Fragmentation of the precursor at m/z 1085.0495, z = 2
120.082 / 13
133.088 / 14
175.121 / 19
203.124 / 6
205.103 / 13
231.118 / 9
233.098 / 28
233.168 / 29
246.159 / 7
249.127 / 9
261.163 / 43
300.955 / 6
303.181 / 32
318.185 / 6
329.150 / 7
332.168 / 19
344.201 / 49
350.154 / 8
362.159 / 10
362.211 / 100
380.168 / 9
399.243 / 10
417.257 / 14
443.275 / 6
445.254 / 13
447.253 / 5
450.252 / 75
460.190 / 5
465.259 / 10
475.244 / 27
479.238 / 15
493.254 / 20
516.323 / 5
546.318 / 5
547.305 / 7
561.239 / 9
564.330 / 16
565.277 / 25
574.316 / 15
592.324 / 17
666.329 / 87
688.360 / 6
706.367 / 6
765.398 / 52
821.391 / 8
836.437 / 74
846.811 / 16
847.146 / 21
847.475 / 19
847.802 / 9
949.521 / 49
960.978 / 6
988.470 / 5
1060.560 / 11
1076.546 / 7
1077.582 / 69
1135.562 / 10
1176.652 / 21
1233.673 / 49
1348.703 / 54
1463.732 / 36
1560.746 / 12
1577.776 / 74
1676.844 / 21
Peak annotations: 120.082 -> imm(F), 175.121 -> y1, 203.124 -> internal-MV-CO, 205.103 -> internal-TM-CO, 231.118 -> internal-MV, 233.098 -> internal-TM, 233.168 -> a2, 246.159 -> y2, 249.127 -> internal-FT, 261.163 -> b2, 303.181 -> y3, 329.150 -> internal-VND, 332.168 -> internal-TMV, 344.201 -> b3-H2O, 362.159 -> internal-FTM-H2O, 362.211 -> b3, 380.168 -> internal-FTM, 450.252 -> y4, 460.190 -> internal-MVND, 465.259 -> a4, 475.244 -> b4-H2O, 479.238 -> internal-FTMV, 493.254 -> b4, 564.330 -> a5, 565.277 -> y5, 574.316 -> b5-H2O, 592.324 -> b5, 666.329 -> y6, 688.360 -> b6-H2O, 706.367 -> b6, 765.398 -> y7, 821.391 -> b7, 836.437 -> y8, 949.521 -> y9, 1060.560 -> y10-NH3, 1077.582 -> y10, 1176.652 -> y11, 1233.673 -> y12, 1348.703 -> y13, 1463.732 -> y14, 1560.746 -> y15-NH3, 1577.776 -> y15, 1676.844 -> y16
Top hit: LFTMVNDN(deam)GVQLAVTDFGAR
Certainty: 0.99
Mods: deamidation on N8; Chemical formula: C95H149N25O31S; Calculated monoisotopic mass: 2168.0572 Da; Precursor neutral mass: 2168.084 Da; Order not fixed by the main ion series: L1-F2

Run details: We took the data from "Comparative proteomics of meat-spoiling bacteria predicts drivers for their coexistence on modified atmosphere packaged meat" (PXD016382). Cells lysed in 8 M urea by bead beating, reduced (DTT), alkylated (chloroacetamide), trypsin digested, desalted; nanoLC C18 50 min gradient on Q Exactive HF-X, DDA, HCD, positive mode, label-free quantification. Recorded for this sample: material: bacterial cells; medium: meat simulation medium; time: exponential growth phase. Digestion enzyme: trypsin. Instrument: Q Exactive HF-X; fragmentation: HCD.